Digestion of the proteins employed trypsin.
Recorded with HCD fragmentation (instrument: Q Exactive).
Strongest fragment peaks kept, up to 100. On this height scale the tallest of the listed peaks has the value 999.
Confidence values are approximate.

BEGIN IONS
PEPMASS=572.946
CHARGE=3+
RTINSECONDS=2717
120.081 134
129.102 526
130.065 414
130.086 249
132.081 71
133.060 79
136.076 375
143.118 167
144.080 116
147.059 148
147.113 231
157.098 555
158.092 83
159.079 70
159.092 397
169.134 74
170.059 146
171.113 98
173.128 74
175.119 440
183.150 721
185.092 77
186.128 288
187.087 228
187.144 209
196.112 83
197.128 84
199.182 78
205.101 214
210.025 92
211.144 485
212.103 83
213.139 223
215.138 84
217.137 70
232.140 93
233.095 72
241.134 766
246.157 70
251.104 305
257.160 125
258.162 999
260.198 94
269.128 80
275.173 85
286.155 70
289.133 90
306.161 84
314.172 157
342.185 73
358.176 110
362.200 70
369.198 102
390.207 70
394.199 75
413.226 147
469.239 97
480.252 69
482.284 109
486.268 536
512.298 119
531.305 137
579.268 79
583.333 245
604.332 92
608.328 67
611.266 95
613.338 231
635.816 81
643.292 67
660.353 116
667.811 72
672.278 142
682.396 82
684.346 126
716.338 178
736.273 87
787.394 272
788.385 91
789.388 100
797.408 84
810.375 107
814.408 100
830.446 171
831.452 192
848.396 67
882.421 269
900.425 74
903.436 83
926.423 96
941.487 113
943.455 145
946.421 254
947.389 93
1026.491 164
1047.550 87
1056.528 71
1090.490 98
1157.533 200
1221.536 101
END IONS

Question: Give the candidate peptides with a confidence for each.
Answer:
1) WVPLMM[+15.9949]EGRDPNQK (95%)

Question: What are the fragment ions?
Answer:
- y1, 147.113
- y2, 275.173
- y4, 486.268
- y7, 814.408
- y8, 943.455
- y9, 1090.490
- y10, 1221.536
- y10++, 611.266
- y11++, 667.811
- y12++, 716.338
- b2, 286.155
- y1-H2O, 129.102
- y1-NH3, 130.086
- y2-H2O, 257.160
- y4-NH3, 469.239
- y8-NH3, 926.423
- y9-CH4SO, 1026.491
- y10-CH4SO, 1157.533
- y10-CH4SO++, 579.268
- y11-CH4SO++, 635.816
- a2, 258.162
- internal PLM, 342.185
- imm. W, 159.092

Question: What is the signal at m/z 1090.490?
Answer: The identity of the m/z 1090.490 peak is y9: the last 9 residues (MEGRDPNQK), charge 1+.

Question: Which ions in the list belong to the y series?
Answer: y1, y2, y4, y7, y8, y9, y10, y11 and y12.

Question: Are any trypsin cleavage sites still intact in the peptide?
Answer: Missed cleavages: 1; C-terminal to R9.

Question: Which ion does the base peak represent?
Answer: What appears at m/z 258.162 is a2, namely the first 2 residues (WV), charge 1+, minus CO.